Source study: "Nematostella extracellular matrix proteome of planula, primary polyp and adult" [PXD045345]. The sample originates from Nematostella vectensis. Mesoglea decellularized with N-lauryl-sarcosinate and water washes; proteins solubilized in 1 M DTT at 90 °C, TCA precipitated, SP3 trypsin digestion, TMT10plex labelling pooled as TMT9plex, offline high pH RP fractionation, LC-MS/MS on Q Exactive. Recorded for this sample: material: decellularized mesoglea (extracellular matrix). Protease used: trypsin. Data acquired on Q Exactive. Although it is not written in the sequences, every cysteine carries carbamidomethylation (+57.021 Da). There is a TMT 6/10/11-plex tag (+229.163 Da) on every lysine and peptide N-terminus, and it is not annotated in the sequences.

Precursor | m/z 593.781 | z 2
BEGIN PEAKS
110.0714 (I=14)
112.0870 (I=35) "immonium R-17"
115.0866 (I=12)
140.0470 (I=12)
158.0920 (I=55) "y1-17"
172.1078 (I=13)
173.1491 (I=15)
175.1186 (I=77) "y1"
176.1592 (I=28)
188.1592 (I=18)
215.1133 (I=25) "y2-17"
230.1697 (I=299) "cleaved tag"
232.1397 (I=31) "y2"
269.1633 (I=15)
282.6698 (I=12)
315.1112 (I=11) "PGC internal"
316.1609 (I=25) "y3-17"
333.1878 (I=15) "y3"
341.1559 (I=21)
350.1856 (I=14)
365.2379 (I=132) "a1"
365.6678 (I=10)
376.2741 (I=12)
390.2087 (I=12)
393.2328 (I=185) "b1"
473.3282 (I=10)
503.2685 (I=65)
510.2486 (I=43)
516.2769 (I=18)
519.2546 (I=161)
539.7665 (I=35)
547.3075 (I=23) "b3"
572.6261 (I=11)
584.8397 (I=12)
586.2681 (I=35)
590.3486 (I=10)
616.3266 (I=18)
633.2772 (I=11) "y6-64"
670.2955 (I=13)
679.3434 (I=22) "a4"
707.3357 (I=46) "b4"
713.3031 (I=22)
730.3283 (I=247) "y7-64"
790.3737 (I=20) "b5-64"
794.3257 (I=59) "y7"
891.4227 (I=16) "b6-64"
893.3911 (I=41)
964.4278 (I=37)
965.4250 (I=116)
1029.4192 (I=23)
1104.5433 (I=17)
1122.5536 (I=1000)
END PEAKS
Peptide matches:
  YPGCM(+15.99)TGR | firm, 99%
Monoisotopic mass: 1185.5474 Da
Explained intensity: 41%
Cleavages seen: 6 of 7
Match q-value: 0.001
Protein: phosphoenolpyruvate carboxykinase (GTP) (NEMVEDRAFT_v1g166166, A7S416)
Location: 122-129
Order not shown by the fragments: P2-G3